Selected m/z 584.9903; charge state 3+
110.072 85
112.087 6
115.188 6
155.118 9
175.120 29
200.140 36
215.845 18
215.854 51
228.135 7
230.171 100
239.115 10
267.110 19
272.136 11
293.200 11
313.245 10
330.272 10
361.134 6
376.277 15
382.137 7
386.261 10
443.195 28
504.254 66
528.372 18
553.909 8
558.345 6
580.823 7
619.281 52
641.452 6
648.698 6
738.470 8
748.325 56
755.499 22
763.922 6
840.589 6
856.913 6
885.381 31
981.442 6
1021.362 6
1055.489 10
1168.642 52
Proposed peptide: NIK(tmt)LGIHEDSQNR
Confidence: very strong
Modifications: a TMT 6/10/11-plex tag on K3
Molecular formula: C71[13C]4H126N23[15N]O24
Bonds covered: 9 of 12
Protein match: Heat shock protein HSP 90-alpha (HSP90AA1, P07900)
Residues: 444-456
Measured neutral mass: 1751.949 Da
Interpreted peaks:
110.072 85 immonium H
112.087 6 immonium R-NH3
115.188 6 none
155.118 9 none
175.120 29 y1
200.140 36 a2
215.845 18 none
215.854 51 none
228.135 7 b2
230.171 100 whole tag
239.115 10 int(HE-CO)
267.110 19 int(HE)
272.136 11 y2-NH3
293.200 11 b3^2+
313.245 10 none
330.272 10 none
361.134 6 none
376.277 15 none
382.137 7 int(HED)
386.261 10 none
443.195 28 y7^2+
504.254 66 y4
528.372 18 int(K(tmt)LG)
553.909 8 none
558.345 6 none
580.823 7 none
619.281 52 y5
641.452 6 int(IK(tmt)LG)
648.698 6 none
738.470 8 b5-NH3
748.325 56 y6
755.499 22 b5
763.922 6 none
840.589 6 none
856.913 6 none
885.381 31 y7
981.442 6 y8-NH3
1021.362 6 none
1055.489 10 y9
1168.642 52 none

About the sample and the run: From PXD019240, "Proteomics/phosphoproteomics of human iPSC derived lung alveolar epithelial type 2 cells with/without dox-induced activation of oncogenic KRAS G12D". Taxonomy: Homo sapiens. Recorded for this sample: strain: iPSC line with NKX2-1 GFP and SFTPC tdTomato reporters; material: iPSC-derived alveolar epithelial type 2 cells; genotype: doxycycline-inducible KRAS G12D in AAVS1; extract: whole proteome; tmt mix: doxycycline vs vehicle. The digesting enzyme was trypsin. Acquisition instrument: Q Exactive HF-X. Charge deconvolution was applied to those fragments whose charge was readable.